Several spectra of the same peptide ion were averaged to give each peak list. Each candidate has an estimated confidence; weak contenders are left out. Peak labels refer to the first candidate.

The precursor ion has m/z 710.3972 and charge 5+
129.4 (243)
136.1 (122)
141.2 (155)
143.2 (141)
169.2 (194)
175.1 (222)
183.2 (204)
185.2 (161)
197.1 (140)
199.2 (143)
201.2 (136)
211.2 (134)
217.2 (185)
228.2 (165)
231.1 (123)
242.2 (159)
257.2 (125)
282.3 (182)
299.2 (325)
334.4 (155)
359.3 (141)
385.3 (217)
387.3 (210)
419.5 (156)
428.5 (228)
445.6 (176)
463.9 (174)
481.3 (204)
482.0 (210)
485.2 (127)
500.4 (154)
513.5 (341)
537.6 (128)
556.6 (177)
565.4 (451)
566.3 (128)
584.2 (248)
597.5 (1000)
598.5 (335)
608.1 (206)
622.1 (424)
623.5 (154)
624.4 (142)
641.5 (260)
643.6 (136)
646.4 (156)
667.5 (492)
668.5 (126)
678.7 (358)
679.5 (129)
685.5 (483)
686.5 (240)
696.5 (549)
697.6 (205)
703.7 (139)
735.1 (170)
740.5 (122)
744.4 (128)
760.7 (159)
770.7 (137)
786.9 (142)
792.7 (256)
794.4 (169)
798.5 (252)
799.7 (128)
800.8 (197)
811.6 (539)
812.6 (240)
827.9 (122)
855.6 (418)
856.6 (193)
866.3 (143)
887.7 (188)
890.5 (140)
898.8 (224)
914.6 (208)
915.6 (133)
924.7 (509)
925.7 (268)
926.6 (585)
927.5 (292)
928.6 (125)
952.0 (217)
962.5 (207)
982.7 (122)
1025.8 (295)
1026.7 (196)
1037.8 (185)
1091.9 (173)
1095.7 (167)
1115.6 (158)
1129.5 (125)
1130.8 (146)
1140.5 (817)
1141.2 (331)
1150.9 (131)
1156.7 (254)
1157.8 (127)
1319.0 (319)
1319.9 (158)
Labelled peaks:
ion	m/z
y1	175.1
b4^2	257.2
y5^2	299.2
b3	385.3
y3	387.3
b8^2	428.5
b9^2	463.9
y4	500.4
b4 or b10^2	513.5
y5	597.5
y5+i	598.5
b6-H2O	667.5
b6	685.5
b6+i	686.5
y6	696.5
y6+i	697.6
b7 or y23^3	798.5
y7	811.6
y7+i	812.6
b8	855.6
b8+i	856.6
y8	924.7
y8+i	925.7
b9	926.6
b9+i	927.5
y19^2	982.7
b10	1025.8
b10+i	1026.7
y9	1037.8
y21^2	1091.9
b22^2	1115.6
y22^2	1140.5
y10	1150.9
b11	1156.7
b11+i	1157.8
y12	1319.0
y12+i	1319.9
Peptide candidates:
1. RLDQATLGAVMIPAFGHGGEHAPALLLDVPLVLR (confidence 99%)
Mods: none; Formula: C161H263N45O43S; Monoisotopic mass: 3546.9497 Da; Matched intensity: 51%; Bonds covered: 20 of 33

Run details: Origin (species): Zea mays. Note that fragmentation was by HCD. Fragment tolerance: 0.5 m/z.